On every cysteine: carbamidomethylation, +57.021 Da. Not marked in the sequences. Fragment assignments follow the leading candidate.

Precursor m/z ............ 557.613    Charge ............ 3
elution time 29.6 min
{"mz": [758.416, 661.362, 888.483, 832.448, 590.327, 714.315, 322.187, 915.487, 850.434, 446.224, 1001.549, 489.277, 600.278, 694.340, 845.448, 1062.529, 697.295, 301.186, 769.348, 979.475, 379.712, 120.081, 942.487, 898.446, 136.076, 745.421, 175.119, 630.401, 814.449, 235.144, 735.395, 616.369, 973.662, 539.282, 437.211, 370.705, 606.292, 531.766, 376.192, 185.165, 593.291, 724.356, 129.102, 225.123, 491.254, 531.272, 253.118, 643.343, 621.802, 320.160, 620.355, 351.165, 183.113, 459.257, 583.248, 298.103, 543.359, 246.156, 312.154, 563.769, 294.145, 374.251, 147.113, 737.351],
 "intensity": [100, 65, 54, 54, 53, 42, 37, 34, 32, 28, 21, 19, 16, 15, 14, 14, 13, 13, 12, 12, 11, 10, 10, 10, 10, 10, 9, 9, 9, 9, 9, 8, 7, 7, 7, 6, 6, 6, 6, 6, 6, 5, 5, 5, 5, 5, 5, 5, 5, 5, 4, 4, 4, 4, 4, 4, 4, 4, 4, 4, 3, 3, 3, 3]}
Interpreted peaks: 175.119: y1 | 246.156: y2 | 374.251: y3 | 616.369: y5 | 745.421: y6 | 832.448: y7 | 979.475: y8 | 563.769: y9^2 | 814.449: y7-18 | 915.487: y8-64 | 1062.529: y9-64 | 531.766: y9-64^2 | 120.081: imm(F)
Best hit: LGIFNM[Oxidation]M[Oxidation]SEELKAR
Confidence: 90%
Mods: oxidation on M6 and oxidation on M7; Formula: C71H119N19O23S2; Calculated monoisotopic mass: 1669.8168 Da; Bond coverage: 8 of 13; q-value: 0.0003; Measured neutral mass: 1669.817 Da; Residues the ladder does not order: L1-N5, E10-L11

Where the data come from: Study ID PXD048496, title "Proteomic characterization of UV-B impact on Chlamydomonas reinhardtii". In terms of species, the sample is from Chlamydomonas reinhardtii. Conditions of this sample: material: cells, membrane-enriched pellet; treatment: UV-B; time: 16 h; medium: High Salt Medium. Protease: trypsin. The data come from Q Exactive HF.